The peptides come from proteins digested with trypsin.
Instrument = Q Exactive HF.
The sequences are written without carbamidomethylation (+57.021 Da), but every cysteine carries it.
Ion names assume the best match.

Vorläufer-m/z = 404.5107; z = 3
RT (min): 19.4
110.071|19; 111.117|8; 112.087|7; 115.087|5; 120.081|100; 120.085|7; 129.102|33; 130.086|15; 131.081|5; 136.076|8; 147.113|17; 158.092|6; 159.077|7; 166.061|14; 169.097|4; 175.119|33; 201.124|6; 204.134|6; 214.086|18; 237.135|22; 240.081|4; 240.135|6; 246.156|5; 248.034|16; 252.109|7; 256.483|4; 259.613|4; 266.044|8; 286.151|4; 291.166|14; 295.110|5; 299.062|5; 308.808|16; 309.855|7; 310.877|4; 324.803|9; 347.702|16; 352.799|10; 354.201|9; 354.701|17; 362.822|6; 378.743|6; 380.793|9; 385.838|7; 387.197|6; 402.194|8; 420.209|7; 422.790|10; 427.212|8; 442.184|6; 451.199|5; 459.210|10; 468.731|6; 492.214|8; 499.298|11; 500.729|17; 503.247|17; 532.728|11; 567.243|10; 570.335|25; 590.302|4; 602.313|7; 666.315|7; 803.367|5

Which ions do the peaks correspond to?
- 147.113: y1
- 204.134: y2
- 291.166: y3
- 420.209: y4
- 567.243: y5
- 666.315: y6
- 803.367: y7
- 459.210: y8 2+
- 532.728: y9 2+
- 295.110: b2
- 129.102: y1-H2O
- 130.086: y1-NH3
- 503.247: y5-CH4SO
- 602.313: y6-CH4SO
- 427.212: y8-CH4SO 2+
- 500.729: y9-CH4SO 2+
- 110.071: H immonium
- 120.081: F immonium

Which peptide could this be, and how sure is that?
FM[+15.9949]NHVM[+15.9949]ESGK
Estimated confidence: confident, 99%

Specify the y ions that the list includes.
y1, y2, y3, y4, y5, y6, y7, y8 and y9.

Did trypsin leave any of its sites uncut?
No missed sites.

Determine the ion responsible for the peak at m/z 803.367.
Ion y7 is the peak at m/z 803.367: the last 7 residues (HVMESGK), charge 1+.